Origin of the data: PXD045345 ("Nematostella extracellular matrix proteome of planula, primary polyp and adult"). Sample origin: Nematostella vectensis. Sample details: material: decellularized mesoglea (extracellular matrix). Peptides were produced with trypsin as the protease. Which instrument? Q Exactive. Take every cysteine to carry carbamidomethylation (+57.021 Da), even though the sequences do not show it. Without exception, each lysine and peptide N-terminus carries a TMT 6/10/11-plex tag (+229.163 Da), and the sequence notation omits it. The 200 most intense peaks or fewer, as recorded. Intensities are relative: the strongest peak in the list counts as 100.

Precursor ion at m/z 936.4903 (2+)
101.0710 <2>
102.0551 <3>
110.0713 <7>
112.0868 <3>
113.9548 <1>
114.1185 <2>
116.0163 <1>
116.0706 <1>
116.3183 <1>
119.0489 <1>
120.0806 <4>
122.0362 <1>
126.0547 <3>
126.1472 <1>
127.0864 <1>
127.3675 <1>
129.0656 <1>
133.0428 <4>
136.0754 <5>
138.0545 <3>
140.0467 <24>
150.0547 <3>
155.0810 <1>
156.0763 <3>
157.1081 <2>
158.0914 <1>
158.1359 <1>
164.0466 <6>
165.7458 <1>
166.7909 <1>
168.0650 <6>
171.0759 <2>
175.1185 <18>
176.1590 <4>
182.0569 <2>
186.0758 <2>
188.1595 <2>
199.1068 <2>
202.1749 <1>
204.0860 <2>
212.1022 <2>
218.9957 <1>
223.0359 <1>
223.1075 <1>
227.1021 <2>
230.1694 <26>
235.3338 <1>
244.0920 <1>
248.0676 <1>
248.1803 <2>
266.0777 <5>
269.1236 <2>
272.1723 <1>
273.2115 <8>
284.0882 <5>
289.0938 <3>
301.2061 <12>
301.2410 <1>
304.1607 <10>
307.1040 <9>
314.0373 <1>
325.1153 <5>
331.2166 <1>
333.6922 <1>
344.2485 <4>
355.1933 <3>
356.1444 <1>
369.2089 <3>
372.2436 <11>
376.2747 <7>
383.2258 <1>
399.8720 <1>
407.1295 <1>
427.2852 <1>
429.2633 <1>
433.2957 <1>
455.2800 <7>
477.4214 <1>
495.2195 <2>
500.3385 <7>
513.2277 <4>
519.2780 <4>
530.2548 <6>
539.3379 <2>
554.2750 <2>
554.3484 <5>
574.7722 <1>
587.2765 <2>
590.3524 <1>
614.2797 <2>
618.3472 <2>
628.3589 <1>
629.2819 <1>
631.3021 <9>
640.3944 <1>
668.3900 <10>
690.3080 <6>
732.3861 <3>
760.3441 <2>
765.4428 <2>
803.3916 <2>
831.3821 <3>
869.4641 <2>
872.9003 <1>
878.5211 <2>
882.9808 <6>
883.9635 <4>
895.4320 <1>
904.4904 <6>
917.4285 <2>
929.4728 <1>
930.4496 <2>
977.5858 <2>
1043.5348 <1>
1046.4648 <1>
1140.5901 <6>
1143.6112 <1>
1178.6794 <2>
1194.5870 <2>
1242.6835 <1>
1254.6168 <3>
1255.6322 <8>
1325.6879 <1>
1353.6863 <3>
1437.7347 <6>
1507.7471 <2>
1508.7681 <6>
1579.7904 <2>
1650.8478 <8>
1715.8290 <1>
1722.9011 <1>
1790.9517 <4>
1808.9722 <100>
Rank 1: AAM[Oxidation]VNPLVAETPEER
P(correct): 0.99
Theoretical neutral mass: 1870.9662 Da
Intensity explained: 33%
Backbone bonds with an ion: 13 of 14
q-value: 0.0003
Protein match: HotDog ACOT-type domain-containing protein (NEMVEDRAFT_v1g181769, A7RTL6)
Neutral mass: 1870.966 Da
Order not shown by the fragments: P12-E13
Interpreted peaks: 230.1694 intact tag | 175.1185 y1 | 301.2061 b1 | 372.2436 b2 | 304.1607 y2 | 668.3900 b5-CH4SO | 631.3021 y5 | 273.2115 a1 | 455.2800 b3-CH4SO | 1140.5901 y10 | 530.2548 y4 | 904.4904 precursor-CH4SO 2+ | 554.3484 b4-CH4SO | 513.2277 y4-NH3 | 519.2780 b3 | 344.2485 a2 | 831.3821 y7 | 1254.6168 y11 | 732.3861 b5 | 112.0868 Imm-R-NH3 | 1353.6863 y12 | 102.0551 Imm-E | 618.3472 b4 | 930.4496 y8 | 765.4428 b6-CH4SO | 878.5211 b7-CH4SO | 157.1081 y1-H2O | 760.3441 y6 | 614.2797 y5-NH3 | 158.0914 y1-NH3 | 1043.5348 y9 | 590.3524 a4 | 1325.6879 b11-NH3 | 356.1444 internal PEE